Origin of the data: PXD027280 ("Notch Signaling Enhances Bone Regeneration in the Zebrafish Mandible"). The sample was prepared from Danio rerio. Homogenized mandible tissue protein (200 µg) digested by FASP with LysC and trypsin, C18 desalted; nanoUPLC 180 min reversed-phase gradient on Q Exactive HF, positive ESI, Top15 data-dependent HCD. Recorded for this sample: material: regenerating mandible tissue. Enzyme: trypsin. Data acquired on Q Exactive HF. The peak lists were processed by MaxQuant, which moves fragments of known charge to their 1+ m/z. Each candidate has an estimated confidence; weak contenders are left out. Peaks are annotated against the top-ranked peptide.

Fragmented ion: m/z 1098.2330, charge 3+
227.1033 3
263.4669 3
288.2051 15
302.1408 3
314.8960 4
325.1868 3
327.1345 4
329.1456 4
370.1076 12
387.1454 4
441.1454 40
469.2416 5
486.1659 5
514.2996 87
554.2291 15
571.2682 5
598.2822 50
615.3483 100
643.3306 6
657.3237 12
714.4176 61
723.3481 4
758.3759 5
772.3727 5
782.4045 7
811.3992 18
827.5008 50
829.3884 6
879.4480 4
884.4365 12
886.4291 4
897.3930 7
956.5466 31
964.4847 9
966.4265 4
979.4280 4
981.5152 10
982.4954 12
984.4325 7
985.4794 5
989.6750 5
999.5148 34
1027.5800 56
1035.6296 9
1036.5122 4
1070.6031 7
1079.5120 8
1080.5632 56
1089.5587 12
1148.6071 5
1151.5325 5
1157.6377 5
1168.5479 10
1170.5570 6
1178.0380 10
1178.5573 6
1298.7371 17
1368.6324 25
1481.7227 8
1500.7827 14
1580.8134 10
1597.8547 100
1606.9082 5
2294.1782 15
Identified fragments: 615.3483 (y(5)) | 1597.8547 (y(15)) | 514.2996 (y(4)) | 714.4176 (y(6)) | 1027.5800 (y(9)) | 1080.5632 (b(11)-18) | 827.5008 (y(7)) | 598.2822 (PLGSNE internal) | 999.5148 (b(10)) | 956.5466 (y(8)) | 811.3992 (b(8)-18) | 1298.7371 (y(12)) | 288.2051 (y(2)) | 2294.1782 (y(22)) | 1500.7827 (y(14)) | 657.3237 (b(6)) | 982.4954 (b(10)-17) | 1089.5587 (y(21)-17^2) | 981.5152 (b(10)-18) | 1580.8134 (y(15)-17) | 964.4847 (y(18)^2) | 758.3759 (b(7)) | 469.2416 (PLGSN internal) | 886.4291 (b(9)) | 329.1456 (b(3)) | 227.1033 (EP internal)
Putative peptide: AQESQLTAGLVPLGSNEPSDSLAAEIVTPEIR (99%)
Formula: C141H234N38O52; Monoisotopic mass: 3291.6834 Da; Precursor mass error: -1.9 ppm; Share of listed intensity explained: 73%; Backbone bonds with an ion: 16 of 31; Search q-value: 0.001; Protein: Protein Hook homolog 3 isoform X1 (hook3, A0AC58JN28); Species: Danio rerio; Order taken from the database: A1-E3, S4-L6, A8-G9, V11-G14, S15-E17, S19-D20, S21-A23, P29-E30, I31-R32